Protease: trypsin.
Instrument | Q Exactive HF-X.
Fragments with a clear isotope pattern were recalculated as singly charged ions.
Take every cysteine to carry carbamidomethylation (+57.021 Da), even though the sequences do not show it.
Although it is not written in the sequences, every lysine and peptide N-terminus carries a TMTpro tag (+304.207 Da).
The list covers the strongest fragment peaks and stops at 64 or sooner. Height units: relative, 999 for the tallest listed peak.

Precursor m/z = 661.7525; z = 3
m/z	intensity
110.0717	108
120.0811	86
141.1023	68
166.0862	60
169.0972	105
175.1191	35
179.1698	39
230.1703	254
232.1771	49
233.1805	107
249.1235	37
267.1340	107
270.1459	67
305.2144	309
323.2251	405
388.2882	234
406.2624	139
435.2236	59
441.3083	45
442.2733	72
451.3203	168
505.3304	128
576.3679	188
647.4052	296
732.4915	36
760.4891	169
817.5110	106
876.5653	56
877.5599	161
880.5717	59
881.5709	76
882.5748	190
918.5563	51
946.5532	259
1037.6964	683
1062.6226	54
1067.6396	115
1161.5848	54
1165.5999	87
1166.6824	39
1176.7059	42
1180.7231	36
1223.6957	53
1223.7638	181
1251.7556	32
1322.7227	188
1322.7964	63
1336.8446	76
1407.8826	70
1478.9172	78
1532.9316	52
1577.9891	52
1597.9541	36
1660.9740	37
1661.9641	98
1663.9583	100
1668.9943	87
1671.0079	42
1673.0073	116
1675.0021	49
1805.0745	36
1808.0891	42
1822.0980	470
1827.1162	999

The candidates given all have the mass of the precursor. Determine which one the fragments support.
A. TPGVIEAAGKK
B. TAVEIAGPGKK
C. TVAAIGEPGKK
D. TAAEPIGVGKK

The answer is C.

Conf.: 0.99
What each peak is: 451.3203 -> y1 +K, 1037.6964 -> y4 +PGK, 1223.7638 -> y6 +GE, 1336.8446 -> y7 +I, 1407.8826 -> y8 +A, 1478.9172 -> y9 +A, 1577.9891 -> y10 +V, 406.2624 -> b1 +T, 505.3304 -> b2 +V, 576.3679 -> b3 +A, 647.4052 -> b4 +A, 760.4891 -> b5 +I, 817.5110 -> b6 +G, 946.5532 -> b7 +E, 1532.9316 -> b10 +PGK, 732.4915 -> a5, 918.5563 -> a7, 305.2144 -> tag ion